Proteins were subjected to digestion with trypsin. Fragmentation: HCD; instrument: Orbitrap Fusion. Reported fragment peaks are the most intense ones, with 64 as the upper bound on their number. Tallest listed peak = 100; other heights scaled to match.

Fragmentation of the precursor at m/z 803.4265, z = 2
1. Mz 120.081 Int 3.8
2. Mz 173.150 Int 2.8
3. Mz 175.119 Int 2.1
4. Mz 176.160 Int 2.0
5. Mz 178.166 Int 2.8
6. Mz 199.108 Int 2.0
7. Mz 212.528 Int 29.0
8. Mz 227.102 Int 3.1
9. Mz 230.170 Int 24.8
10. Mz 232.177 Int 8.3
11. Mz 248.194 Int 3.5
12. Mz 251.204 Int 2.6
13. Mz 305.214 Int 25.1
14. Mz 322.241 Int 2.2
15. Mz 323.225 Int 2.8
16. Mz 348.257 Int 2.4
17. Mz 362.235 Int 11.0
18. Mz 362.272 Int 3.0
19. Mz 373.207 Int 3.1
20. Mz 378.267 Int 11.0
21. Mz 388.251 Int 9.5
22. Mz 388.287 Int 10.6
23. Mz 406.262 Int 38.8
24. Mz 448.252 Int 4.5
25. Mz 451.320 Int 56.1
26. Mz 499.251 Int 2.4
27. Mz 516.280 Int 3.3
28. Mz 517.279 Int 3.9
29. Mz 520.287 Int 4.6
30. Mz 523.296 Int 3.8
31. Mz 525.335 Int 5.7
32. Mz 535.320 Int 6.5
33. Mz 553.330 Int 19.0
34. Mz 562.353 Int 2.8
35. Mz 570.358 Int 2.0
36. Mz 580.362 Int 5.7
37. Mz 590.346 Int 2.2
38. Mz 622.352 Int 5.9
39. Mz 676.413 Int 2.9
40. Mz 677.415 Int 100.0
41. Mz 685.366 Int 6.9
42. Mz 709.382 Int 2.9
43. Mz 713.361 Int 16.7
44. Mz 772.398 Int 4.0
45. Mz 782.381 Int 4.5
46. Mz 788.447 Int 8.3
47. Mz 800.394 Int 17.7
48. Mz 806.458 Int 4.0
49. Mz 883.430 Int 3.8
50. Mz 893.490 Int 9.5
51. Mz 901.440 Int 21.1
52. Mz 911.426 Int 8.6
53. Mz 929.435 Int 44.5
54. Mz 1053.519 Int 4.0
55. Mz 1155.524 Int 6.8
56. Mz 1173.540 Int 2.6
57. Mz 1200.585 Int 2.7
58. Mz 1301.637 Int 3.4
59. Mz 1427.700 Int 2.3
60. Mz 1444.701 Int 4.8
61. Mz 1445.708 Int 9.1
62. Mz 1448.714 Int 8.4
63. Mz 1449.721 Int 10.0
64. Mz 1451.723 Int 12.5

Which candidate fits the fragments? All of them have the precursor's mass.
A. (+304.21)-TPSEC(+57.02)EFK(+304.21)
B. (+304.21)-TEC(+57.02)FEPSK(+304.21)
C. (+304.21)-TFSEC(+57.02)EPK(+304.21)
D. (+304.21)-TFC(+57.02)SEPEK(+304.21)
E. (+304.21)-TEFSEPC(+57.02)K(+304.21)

(+304.21)-TFC(+57.02)SEPEK(+304.21), choice D. b and y ions with a match: 5 for A, 4 for B, 8 for C, 13 for D and 4 for E.

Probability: 0.99
Peak annotations:
451.320,y_1
580.362,y_2
677.415,y_3
806.458,y_4
893.490,y_5
1053.519,y_6
1200.585,y_7
406.262,b_1
553.330,b_2
713.361,b_3
800.394,b_4
929.435,b_5
1155.524,b_7
562.353,y_2-H2O
788.447,y_4-H2O
535.320,b_2-H2O
782.381,b_4-H2O
911.426,b_5-H2O
378.267,a_1
525.335,a_2
685.366,a_3
772.398,a_4
901.440,a_5
199.108,internal EP-CO
227.102,internal EP
120.081,immonium F
305.214,whole tag